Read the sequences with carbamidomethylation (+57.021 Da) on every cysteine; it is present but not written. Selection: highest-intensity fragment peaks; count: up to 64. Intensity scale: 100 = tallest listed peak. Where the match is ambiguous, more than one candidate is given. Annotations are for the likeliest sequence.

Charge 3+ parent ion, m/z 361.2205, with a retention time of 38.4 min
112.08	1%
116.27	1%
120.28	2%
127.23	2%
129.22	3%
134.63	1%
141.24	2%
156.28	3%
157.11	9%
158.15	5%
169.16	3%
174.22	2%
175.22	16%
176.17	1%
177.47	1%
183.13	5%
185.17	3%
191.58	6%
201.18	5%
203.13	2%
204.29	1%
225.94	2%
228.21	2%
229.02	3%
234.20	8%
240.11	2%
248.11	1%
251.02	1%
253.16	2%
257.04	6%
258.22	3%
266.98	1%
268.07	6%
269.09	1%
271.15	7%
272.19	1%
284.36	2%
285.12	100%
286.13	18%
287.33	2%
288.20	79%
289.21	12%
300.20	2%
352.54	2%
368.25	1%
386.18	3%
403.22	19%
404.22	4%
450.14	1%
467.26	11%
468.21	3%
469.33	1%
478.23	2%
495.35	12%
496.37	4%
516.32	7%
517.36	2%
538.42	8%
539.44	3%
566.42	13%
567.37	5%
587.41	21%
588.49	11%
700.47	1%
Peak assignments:
y1	175.22
y2	288.20
y3	403.22
y4	516.32
y5	587.41
b2	285.12
b4	495.35
b5	566.42
y1-H2O	157.11
y2-NH3	271.15
y3-NH3	386.18
a1	129.22
y3 iso1	404.22
b4 iso1	496.37
y4 iso1	517.36
b5 iso1	567.37
Candidate: RQPLAIDLR - 0.99
Modified residues: none | Formula: C47H84N16O13 | Calculated mass: 1080.6404 Da | Error: -0.7 ppm

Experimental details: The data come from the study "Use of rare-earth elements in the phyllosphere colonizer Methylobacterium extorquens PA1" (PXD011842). Taxonomy: Methylorubrum extorquens PA1. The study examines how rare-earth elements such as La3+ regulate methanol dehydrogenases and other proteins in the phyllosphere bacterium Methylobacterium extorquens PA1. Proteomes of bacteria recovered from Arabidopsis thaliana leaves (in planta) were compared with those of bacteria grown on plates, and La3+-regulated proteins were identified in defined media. Protease used: trypsin. Precursors were fragmented using HCD; instrument: Orbitrap Fusion. Fragment tolerance: 0.5 m/z.